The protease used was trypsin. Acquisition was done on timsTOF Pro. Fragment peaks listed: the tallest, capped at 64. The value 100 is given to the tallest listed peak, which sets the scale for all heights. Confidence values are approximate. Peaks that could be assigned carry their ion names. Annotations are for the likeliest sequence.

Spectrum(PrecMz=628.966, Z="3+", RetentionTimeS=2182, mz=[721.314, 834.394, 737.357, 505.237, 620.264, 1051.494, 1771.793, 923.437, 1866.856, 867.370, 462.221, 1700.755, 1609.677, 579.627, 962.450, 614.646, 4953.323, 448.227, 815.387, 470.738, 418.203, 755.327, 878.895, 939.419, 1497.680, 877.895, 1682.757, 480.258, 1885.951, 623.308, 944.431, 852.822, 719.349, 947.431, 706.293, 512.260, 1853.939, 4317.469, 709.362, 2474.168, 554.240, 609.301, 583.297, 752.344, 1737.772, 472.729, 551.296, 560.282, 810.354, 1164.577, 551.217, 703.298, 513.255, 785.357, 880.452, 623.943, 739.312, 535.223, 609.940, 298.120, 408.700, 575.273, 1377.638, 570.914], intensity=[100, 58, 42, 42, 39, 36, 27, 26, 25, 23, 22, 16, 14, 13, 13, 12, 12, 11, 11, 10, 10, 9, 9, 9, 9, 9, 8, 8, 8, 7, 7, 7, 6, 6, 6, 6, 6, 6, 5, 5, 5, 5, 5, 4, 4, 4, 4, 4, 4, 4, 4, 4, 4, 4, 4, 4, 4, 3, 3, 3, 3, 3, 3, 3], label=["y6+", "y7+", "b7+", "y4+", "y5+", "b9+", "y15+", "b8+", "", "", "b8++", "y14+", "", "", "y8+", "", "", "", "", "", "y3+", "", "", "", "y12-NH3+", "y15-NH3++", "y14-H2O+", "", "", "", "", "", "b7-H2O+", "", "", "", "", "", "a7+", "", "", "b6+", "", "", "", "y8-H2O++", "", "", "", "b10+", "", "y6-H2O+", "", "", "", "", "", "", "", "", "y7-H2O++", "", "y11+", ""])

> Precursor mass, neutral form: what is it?
Multiplying (m/z − 1.00728) by 3 gives a neutral mass of 1883.876 Da.

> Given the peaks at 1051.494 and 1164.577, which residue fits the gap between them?
gap=113.083; residue=leucine or isoleucine (L/I); residue mass=113.084

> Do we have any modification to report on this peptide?
No modifications to list.

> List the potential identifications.
* LADAHTQWQLTDSENR (confidence 0.99)

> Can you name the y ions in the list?
y3, y4, y5, y6, y7, y8, y11, y14 and y15.

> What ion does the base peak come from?
For m/z 721.314, the assignment is y6+: the last 6 residues (TDSENR), charge 1+.